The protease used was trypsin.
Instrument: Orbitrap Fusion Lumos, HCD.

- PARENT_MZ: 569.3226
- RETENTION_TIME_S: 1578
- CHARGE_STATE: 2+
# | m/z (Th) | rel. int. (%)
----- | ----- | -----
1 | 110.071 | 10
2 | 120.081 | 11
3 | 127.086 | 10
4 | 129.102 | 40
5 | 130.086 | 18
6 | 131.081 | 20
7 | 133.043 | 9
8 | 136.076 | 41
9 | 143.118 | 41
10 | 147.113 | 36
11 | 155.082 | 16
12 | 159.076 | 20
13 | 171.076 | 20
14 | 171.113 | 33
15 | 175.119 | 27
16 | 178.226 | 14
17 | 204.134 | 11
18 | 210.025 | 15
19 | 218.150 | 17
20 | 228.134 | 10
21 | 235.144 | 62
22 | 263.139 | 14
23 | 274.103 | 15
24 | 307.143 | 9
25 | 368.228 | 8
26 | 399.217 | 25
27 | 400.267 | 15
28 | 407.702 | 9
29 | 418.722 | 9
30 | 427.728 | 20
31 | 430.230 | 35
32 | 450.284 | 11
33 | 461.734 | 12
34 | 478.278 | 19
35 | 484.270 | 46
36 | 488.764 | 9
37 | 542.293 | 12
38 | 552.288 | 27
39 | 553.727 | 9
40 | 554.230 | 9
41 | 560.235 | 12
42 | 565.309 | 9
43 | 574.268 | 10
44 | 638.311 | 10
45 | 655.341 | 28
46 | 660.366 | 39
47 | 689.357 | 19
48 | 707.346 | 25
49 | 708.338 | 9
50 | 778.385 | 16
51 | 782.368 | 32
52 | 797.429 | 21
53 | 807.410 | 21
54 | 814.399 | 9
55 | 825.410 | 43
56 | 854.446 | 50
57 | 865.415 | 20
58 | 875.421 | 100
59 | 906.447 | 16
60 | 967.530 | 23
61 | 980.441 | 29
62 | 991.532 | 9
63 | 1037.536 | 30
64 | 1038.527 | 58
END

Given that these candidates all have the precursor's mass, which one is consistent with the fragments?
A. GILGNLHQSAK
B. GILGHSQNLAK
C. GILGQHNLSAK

Choose B, GILGHSQNLAK. Looking at matched b and y ions, we get 10 for A, 14 for B and 10 for C.

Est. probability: 0.99
Peak identities: immonium H 110.071; y1-H2O 129.102; y1-NH3 130.086; a2 143.118; y1 147.113; b2 171.113; y2 218.150; y7²⁺ 399.217; y8-H2O²⁺ 418.722; y8²⁺ 427.728; a5 450.284; b5 478.278; y9²⁺ 484.270; b6 565.309; y6 660.366; y7 797.429; b8 807.410; y8 854.446; y9 967.530; b10 991.532